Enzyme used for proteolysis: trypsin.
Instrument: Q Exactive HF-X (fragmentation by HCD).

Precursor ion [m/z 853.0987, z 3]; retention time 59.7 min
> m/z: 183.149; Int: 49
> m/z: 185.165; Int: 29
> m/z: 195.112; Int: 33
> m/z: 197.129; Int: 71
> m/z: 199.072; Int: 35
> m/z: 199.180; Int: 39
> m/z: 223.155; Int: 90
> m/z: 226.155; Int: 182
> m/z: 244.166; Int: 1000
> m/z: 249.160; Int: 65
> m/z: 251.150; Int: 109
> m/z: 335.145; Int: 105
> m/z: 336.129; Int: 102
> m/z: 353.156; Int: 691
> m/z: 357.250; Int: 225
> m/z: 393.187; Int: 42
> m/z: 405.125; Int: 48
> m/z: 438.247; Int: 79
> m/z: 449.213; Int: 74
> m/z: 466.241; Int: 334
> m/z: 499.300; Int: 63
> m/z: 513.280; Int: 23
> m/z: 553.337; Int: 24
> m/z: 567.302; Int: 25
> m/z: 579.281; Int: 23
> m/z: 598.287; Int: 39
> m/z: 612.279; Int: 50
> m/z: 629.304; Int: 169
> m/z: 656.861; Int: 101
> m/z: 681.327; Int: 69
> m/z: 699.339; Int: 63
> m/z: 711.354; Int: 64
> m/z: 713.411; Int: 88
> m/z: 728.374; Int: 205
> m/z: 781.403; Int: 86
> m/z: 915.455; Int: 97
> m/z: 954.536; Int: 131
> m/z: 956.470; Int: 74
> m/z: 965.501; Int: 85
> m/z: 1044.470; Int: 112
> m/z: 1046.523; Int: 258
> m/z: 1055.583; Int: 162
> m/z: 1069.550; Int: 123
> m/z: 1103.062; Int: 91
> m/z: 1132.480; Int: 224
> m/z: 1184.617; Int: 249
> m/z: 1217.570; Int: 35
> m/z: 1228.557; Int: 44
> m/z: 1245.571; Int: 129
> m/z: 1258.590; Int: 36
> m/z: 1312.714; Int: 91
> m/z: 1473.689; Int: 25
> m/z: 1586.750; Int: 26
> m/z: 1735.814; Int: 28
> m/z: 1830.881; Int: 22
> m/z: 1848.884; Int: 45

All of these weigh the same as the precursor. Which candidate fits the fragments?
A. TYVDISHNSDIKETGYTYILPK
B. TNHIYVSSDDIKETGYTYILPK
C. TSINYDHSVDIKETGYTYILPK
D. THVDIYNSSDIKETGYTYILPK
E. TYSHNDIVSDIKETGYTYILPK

Best fit: B
b and y ions with a match: 11 for A, 18 for B, 12 for C, 11 for D and 11 for E.

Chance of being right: 0.98
What each peak is: {"199.072": "b2-NH3", "223.155": "internal HI-CO", "226.155": "y2-H2O", "244.166": "y2", "251.150": "internal HI", "335.145": "b3-H2O", "336.129": "b3-NH3", "353.156": "b3", "357.250": "y3", "405.125": "internal SSDD", "438.247": "a4", "449.213": "b4-NH3", "466.241": "b4", "513.280": "internal HIYV", "612.279": "b5-NH3", "629.304": "b5", "656.861": "y11++", "711.354": "b6-NH3", "713.411": "y12++", "728.374": "b6", "781.403": "y20+++", "915.455": "y16++", "954.536": "y8", "956.470": "y17-NH3++", "1044.470": "b18++", "1046.523": "y18++", "1055.583": "y9", "1103.062": "y19++", "1132.480": "b10", "1184.617": "y10", "1228.557": "b11-NH3", "1245.571": "b11", "1312.714": "y11", "1586.750": "b14-NH3"}